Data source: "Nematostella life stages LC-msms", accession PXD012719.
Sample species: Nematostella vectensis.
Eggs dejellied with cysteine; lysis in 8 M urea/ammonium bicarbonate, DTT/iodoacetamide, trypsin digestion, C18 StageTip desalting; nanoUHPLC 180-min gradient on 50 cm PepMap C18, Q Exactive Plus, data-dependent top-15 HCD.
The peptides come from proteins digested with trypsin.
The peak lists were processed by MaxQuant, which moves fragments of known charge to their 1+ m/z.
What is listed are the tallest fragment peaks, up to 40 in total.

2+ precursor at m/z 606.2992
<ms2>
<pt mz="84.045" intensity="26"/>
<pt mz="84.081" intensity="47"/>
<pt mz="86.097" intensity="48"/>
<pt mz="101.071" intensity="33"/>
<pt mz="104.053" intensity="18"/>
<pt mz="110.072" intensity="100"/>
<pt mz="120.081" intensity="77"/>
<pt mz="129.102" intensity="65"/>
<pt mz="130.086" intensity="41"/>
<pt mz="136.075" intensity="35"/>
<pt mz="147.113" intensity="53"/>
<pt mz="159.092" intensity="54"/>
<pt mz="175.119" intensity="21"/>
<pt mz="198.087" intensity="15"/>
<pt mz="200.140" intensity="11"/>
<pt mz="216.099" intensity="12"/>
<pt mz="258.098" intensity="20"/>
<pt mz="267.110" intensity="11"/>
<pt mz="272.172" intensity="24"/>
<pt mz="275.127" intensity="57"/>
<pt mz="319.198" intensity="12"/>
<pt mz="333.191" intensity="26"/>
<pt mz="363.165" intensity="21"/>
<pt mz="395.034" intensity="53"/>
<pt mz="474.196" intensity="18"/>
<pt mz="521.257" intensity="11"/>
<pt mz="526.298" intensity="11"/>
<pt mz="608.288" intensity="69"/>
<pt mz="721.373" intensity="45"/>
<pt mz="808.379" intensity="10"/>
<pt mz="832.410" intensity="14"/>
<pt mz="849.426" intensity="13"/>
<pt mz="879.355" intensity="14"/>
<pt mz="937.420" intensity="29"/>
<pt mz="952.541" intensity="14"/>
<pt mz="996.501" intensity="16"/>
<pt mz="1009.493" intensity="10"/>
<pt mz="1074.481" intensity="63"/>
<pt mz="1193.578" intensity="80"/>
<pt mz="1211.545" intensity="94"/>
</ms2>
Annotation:
- y1 +K, 147.113
- y3 +TA, 319.198
- y5 +SD, 521.257
- y6 +S, 608.288
- y7 +I, 721.373
- y8 +Q, 849.426
- y9 +F, 996.501
- b2 +QS, 216.099
- b3 +F, 363.165
- y1-H2O, 129.102
- y1-NH3, 130.086
- y2-H2O, 200.140
- y8-NH3, 832.410
- b2-H2O, 198.087
- b4-NH3, 474.196
- a1, 101.071
- Imm-Q-NH3, 84.045
- Imm-K-NH3, 84.081
- Imm-L/I, 86.097
- Imm-F, 120.081
Leading candidate: QSFQISSDTAK (very strong, 99%)
Mods: none
Calculated monoisotopic mass: 1210.5830 Da
Error: +0.7 ppm
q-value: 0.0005
Protein's organism: Nematostella vectensis
Neutral mass: 1210.584 Da
Residues the ladder does not order: Q1-S2, S7-D8, T9-A10